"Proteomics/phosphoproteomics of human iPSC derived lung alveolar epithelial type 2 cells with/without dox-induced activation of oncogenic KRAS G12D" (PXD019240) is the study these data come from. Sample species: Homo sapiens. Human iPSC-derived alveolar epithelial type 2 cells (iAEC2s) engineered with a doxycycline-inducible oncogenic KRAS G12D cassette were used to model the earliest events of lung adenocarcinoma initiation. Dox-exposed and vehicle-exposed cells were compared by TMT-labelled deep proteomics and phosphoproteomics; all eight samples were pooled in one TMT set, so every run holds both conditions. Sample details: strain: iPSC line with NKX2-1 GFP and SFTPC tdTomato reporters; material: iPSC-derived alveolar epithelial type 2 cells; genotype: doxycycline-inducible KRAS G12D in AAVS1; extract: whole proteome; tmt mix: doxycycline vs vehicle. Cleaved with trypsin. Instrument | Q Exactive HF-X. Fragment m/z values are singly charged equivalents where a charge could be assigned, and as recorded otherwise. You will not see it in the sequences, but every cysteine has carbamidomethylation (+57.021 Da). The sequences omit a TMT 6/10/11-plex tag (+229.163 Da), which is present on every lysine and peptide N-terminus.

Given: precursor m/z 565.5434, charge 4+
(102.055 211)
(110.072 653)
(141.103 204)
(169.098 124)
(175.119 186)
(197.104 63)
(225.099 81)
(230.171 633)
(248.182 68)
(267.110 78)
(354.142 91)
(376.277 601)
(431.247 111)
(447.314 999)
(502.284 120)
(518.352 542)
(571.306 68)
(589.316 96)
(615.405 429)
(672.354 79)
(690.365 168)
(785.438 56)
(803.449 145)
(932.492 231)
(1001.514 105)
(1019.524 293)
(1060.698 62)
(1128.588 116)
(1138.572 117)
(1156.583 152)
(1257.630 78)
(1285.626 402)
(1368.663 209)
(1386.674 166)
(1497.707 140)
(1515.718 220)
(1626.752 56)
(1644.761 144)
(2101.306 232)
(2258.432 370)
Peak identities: 102.055 imm E; 110.072 imm H; 141.103 int(PA-CO); 169.098 int(PA); 197.104 int(SH-CO); 225.099 int(SH); 230.171 cleaved tag; 267.110 int(HE); 354.142 int(ESH); 376.277 y1; 431.247 b2; 447.314 y2; 502.284 b3; 518.352 y3; 571.306 b4-H2O; 589.316 b4; 615.405 y4; 672.354 b5-H2O; 690.365 b5; 785.438 b6-H2O; 803.449 b6; 932.492 b7; 1001.514 b8-H2O; 1019.524 b8; 1128.588 a9; 1138.572 b9-H2O; 1156.583 b9; 1257.630 a10; 1285.626 b10; 1368.663 b11-H2O; 1386.674 b11; 1497.707 b12-H2O; 1515.718 b12; 1626.752 b13-H2O; 1644.761 b13
Putative IDs:
* SNASTLESHETEEPAAK	99%
Modifications: only the fixed ones
Chemical formula: C89[13C]8H157N23[15N]2O36
Theoretical neutral mass: 2258.1432 Da
Intensity explained: 90%
Bonds covered: 15 of 16
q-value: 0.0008
Species: Homo sapiens